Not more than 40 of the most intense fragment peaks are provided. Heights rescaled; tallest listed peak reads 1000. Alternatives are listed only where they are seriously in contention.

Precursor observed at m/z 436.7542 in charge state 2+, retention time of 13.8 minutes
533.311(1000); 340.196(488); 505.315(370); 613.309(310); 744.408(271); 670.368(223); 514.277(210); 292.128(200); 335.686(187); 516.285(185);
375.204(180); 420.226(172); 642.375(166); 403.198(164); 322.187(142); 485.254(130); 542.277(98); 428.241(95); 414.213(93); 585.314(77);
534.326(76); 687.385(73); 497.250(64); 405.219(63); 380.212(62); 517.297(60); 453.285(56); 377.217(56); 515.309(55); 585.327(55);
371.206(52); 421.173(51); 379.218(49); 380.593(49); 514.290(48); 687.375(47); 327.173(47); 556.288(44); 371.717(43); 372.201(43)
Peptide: KGAYIHAL 99%
PTMs: none
Theoretical neutral mass: 871.4916 Da
Precursor error: +2.6 ppm
Matched intensity: 70%
Bond coverage: 6 of 7
Protein's organism: Mus musculus
Observed mass: 871.494 Da
Order not shown by the fragments: A3-Y4
Identified fragments:
533.311(1000) b5; 340.196(488) y3; 505.315(370) a5; 613.309(310) none; 744.408(271) y7; 670.368(223) b6; 514.277(210) none; 292.128(200) internal-GAY; 335.686(187) b6²⁺; 516.285(185) b5-NH3;
375.204(180) none; 420.226(172) b4; 642.375(166) a6; 403.198(164) b4-NH3; 322.187(142) y3-H2O; 485.254(130) internal-AYIH; 542.277(98) none; 428.241(95) parent-NH3²⁺; 414.213(93) internal-YIH; 585.314(77) none;
534.326(76) none; 687.385(73) y6; 497.250(64) none; 405.219(63) none; 380.212(62) none; 517.297(60) none; 453.285(56) y4; 377.217(56) none; 515.309(55) none; 585.327(55) none;
371.206(52) b7²⁺; 421.173(51) none; 379.218(49) none; 380.593(49) none; 514.290(48) none; 687.375(47) none; 327.173(47) b6-NH3²⁺; 556.288(44) none; 371.717(43) none; 372.201(43) none

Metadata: Sample species: Mus musculus. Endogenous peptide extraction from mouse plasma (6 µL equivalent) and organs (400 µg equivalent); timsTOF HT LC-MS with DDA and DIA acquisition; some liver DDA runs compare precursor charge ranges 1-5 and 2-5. The sample: material: plasma; extract: endogenous peptide extract. Undigested sample; no protease applied. Analysis was carried out on timsTOF HT.